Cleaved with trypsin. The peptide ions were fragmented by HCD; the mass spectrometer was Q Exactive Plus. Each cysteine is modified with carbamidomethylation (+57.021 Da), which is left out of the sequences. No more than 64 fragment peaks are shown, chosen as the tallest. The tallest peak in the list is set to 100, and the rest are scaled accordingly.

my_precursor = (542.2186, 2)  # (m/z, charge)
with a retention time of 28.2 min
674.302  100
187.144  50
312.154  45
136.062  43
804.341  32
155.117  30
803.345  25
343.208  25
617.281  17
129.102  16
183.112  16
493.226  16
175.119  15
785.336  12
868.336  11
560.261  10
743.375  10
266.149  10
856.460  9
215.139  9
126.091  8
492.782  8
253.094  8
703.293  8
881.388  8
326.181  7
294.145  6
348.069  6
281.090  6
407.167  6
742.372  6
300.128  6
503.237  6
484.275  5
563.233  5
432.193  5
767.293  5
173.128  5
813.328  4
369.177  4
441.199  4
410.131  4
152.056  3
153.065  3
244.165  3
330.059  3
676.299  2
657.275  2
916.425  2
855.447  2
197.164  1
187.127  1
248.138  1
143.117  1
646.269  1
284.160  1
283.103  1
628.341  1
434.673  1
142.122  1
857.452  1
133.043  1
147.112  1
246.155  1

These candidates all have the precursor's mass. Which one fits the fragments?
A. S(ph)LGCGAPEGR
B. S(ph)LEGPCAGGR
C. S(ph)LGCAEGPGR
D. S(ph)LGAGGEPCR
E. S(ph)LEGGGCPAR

E fits best. Series b and y, matched ions: 4 for A, 7 for B, 4 for C, 4 for D and 11 for E.

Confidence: confident, 99%
Fragment assignments: 674.30: y7, 312.15: b3-H3PO4, 803.35: y8, 343.21: y3, 617.28: y6, 183.11: b2-H3PO4, 493.23: prec-H3PO4^2+, 175.12: y1, 785.34: y8-H2O, 560.26: y5, 253.09: a2, 326.18: y3-NH3, 281.09: b2, 503.24: y4, 369.18: b4-H3PO4, 410.13: b3, 657.28: y7-NH3, 916.43: y9, 133.04: immonium C(cam), 246.16: y2